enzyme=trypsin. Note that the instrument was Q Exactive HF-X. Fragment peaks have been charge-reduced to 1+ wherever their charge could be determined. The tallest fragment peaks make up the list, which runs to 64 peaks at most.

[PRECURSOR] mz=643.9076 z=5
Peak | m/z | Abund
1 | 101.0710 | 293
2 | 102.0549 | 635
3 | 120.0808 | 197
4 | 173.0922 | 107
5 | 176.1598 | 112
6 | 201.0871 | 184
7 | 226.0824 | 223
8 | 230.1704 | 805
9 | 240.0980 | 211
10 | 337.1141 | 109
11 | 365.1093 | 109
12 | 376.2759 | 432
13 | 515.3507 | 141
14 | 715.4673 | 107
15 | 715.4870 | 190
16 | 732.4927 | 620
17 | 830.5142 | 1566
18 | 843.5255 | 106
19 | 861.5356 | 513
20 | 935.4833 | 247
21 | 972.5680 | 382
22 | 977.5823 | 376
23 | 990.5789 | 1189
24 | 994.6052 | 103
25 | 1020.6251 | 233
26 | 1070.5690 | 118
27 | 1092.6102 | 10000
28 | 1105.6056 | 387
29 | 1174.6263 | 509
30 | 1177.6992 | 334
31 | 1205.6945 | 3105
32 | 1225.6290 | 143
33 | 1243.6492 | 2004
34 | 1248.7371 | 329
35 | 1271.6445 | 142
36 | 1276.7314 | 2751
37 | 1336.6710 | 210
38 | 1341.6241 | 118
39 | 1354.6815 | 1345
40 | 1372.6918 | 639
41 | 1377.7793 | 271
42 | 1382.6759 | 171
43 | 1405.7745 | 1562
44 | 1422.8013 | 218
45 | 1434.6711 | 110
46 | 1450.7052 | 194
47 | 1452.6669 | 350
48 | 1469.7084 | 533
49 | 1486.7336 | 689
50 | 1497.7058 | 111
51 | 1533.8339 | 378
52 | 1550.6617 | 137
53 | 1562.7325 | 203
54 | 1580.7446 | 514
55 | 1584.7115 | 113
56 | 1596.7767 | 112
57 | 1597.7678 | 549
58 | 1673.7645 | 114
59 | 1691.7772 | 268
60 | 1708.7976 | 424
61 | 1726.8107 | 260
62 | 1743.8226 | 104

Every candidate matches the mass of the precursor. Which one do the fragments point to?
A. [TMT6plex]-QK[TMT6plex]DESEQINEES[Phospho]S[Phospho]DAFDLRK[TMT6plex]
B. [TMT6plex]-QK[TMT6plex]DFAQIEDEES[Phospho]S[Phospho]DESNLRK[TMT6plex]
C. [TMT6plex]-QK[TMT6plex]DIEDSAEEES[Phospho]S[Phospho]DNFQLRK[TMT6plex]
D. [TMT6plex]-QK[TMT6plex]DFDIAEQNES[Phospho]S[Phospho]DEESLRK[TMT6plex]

The answer is D. Ion matches (b and y): 3 for A, 5 for B, 3 for C and 13 for D.

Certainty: 99%
Marked peaks: b5 = 1092.6102; b6 = 1205.6945; b7 = 1276.7314; b3 = 830.5142; b8 = 1405.7745; y6 = 990.5789; cleaved tag = 230.1704; imm. E = 102.0549; y4 = 732.4927; y5 = 861.5356; y8-H3PO4 = 1174.6263; y1 = 376.2759; y7 = 1105.6056; y6-H2O = 972.5680; b9 = 1533.8339; b4 = 977.5823; a6 = 1177.6992; a7 = 1248.7371; imm. Q = 101.0710; a8 = 1377.7793; imm. F = 120.0808; b2 = 715.4870; AE internal = 201.0871; y2-NH3 = 515.3507; y9-H3PO4 = 1341.6241; y11-H3PO4 = 1584.7115; AE-CO internal = 173.0922; y4-NH3 = 715.4673; y5-H2O = 843.5255